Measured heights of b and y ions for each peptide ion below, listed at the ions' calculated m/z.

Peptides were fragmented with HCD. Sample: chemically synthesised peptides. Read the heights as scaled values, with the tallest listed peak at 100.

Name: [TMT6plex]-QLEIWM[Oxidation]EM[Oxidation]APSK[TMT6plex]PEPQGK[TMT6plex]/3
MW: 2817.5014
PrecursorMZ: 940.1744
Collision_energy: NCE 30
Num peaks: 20
358.229 21 b1
376.276 14 y1
433.297 7 y2
471.313 7 b2
600.355 29 b3
621.385 7 y7^2+
658.409 50 y4
713.440 100 b4
748.945 21 y10^2+
822.463 14 y11^2+
884.504 71 y6
886.984 14 y12^2+
899.519 21 b5
968.010 21 b12^2+
1046.554 7 b6
1053.542 14 y14^2+
1081.057 14 b14^2+
1110.084 7 y15^2+
1231.147 14 y17^2+
1425.847 14 y9

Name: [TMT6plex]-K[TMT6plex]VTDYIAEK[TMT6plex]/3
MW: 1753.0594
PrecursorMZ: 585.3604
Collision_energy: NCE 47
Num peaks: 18
294.218 12 b1^2+
343.752 5 b2^2+
376.276 30 y1
394.276 7 b3^2+
451.789 100 b4^2+
505.318 16 y2
533.321 10 b5^2+
576.355 32 y3
587.428 10 b1
589.863 3 b6^2+
625.381 1 b7^2+
686.497 2 b2
689.440 6 y4
852.503 4 y5
902.571 14 b4
967.530 1 y6
1065.635 3 b5
1068.578 1 y7

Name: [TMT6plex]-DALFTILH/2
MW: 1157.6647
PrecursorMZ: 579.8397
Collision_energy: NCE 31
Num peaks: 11
156.077 100 y1
269.161 31 y2
345.197 2 b1
382.245 2 y3
416.234 2 b2
483.293 2 y4
529.318 7 b3
676.387 12 b4
777.434 37 b5
890.518 42 b6
1003.603 44 b7

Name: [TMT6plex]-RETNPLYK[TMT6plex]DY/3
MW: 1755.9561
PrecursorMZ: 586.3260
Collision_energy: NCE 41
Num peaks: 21
182.081 6 y1
193.639 8 b1^2+
258.161 6 b2^2+
297.108 3 y2
308.684 7 b3^2+
365.706 52 b4^2+
386.271 19 b1
414.232 100 b5^2+
470.774 32 b6^2+
514.287 2 y6^2+
515.314 4 b2
552.306 10 b7^2+
616.362 13 b3
654.366 76 y3
730.405 76 b4
817.429 98 y4
827.457 7 b5
930.513 22 y5
940.541 17 b6
1027.566 19 y6
1103.605 9 b7

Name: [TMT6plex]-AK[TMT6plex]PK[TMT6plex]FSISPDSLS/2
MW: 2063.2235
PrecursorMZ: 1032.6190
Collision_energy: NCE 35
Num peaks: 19
301.207 7 b1
518.246 8 y5
605.278 3 y6
658.465 28 b2
673.942 36 b6^2+
730.484 34 b7^2+
774.000 58 b8^2+
822.526 2 b9^2+
880.040 100 b10^2+
882.519 3 y12^2+
923.556 38 b11^2+
980.098 19 b12^2+
1112.776 3 b4
1259.844 3 b5
1346.876 6 b6
1406.773 12 y11
1459.960 5 b7
1546.992 6 b8
1764.031 1 y12

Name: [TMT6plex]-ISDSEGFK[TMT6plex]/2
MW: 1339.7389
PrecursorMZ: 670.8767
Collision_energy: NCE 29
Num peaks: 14
343.254 42 b1
376.276 24 y1
430.286 13 b2
523.344 8 y2
545.313 91 b3
580.366 34 y3
632.345 4 b4
709.408 4 y4
761.388 27 b5
796.440 100 y5
818.409 4 b6
911.467 15 y6
965.478 13 b7
998.499 68 y7

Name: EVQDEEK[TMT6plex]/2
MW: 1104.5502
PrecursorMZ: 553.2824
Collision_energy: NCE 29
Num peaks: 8
229.118 14 b2
357.177 13 b3
376.276 70 y1
439.227 22 y5^2+
505.318 84 y2
634.361 46 y3
749.388 100 y4
877.446 26 y5

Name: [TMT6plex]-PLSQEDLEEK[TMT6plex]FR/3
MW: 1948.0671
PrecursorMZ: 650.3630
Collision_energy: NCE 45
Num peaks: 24
175.119 100 y1
322.187 17 y2
327.223 8 b1
340.226 14 y3^2+
404.748 22 y4^2+
440.307 78 b2
525.811 47 y6^2+
527.339 53 b3
583.324 5 y7^2+
655.398 32 b4
679.445 18 y3
755.391 8 y10^2+
784.440 16 b5
808.488 26 y4
899.467 85 b6
937.530 17 y5
1012.551 11 b7
1050.615 37 y6
1141.594 10 b8
1165.641 18 y7
1294.684 17 y8
1422.743 7 y9
1509.775 17 y10
1622.859 6 y11

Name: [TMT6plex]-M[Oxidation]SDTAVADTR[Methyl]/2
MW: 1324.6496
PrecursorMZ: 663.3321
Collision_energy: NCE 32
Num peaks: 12
189.135 4 y1
290.182 100 y2
377.206 3 b1
579.265 4 b3
646.352 1 y6
747.400 6 y7
751.349 2 b5
850.418 2 b6
862.427 2 y8
921.455 1 b7
949.458 4 y9
1036.482 19 b8